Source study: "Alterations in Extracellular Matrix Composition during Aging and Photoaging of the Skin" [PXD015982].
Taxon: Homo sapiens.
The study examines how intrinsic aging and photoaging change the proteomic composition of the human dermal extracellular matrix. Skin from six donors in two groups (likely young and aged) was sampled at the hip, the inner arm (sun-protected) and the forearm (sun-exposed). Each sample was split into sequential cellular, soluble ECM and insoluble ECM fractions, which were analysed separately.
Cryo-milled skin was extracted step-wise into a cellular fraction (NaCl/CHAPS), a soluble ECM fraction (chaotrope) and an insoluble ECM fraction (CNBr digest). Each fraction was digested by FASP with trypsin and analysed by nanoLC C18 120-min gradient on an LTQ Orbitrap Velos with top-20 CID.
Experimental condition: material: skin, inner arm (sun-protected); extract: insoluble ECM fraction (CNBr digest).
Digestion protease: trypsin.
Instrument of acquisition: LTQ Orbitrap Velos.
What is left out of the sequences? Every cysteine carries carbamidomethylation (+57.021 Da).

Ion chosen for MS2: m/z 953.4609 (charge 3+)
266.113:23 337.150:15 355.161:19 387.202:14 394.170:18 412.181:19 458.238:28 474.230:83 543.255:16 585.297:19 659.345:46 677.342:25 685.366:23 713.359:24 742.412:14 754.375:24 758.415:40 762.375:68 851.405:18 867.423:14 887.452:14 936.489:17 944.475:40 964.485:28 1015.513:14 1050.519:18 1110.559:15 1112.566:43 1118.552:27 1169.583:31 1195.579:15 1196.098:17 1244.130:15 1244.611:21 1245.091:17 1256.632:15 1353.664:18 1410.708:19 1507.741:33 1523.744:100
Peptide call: GEQGPPGPP[Oxidation]GFQGLP[Oxidation]GPSGPAGEVGKP[Oxidation]GER
Estimated confidence: 40%
Next best: GEQGPP[Oxidation]GPPGFQGLP[Oxidation]GPSGPAGEVGKP[Oxidation]GER (25%); another sequence or form (35%)
Localization is not certain.
Measured neutral mass: 2857.361 Da
Labelled peaks for the first candidate:
y4	474.230
y6	659.345
y7	758.415
y8	887.452
y9	944.475
y10	1015.513
y11	1112.566
y12	1169.583
y12^2	585.297
y13	1256.632
y14	1353.664
y14^2	677.342
y15	1410.708
y16	1523.744
y16^2	762.375
y23^2	1118.552
y25^2	1195.579
y26^2	1244.130
internal P[Oxidation]GPS	355.161
internal EQGP	412.181
internal PP[Oxidation]GFQ	543.255